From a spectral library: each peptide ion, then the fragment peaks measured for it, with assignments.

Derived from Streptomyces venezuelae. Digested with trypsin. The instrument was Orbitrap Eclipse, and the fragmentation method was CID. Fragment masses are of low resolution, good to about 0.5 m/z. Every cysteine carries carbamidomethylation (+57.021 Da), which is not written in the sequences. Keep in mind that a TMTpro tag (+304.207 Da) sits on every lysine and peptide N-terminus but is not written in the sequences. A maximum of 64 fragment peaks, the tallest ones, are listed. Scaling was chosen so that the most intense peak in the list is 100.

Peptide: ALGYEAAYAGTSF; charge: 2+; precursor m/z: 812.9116
[354.2,2], [375.2,1], [376.3,1], [393.1,4] = y4-H2O+, [411.2,4] = y4+, [455.2,2], [464.3,5] = y5-H2O+, [482.3,9] = y5+
[490.8,3], [572.3,4], [589.4,1], [607.9,10], [627.4,3] = y6-H2O+, [636.4,12], [645.3,9] = y6+, [655.4,5]
[656.2,2], [665.0,1], [672.9,5], [678.0,10], [686.9,42], [687.7,1], [699.5,1], [707.3,1]
[709.4,1], [711.6,1], [712.4,4], [716.3,3] = y7+, [720.8,2], [721.4,100], [722.0,6], [730.4,28]
[774.7,2], [782.0,9], [786.0,1], [787.4,1], [791.7,1], [795.0,26], [804.0,28] = precursor-H2O++, [804.8,2]
[838.5,2], [909.6,2] = b6+, [914.5,1], [980.6,12] = b7+, [981.4,1], [1036.6,2], [1143.7,27] = b8+, [1144.5,1] = b8+ M+1
[1214.8,19] = b9+, [1221.7,2], [1249.6,2], [1271.7,6] = b10+, [1463.8,1], [1464.9,2], [1465.9,1]
Certainty: 99%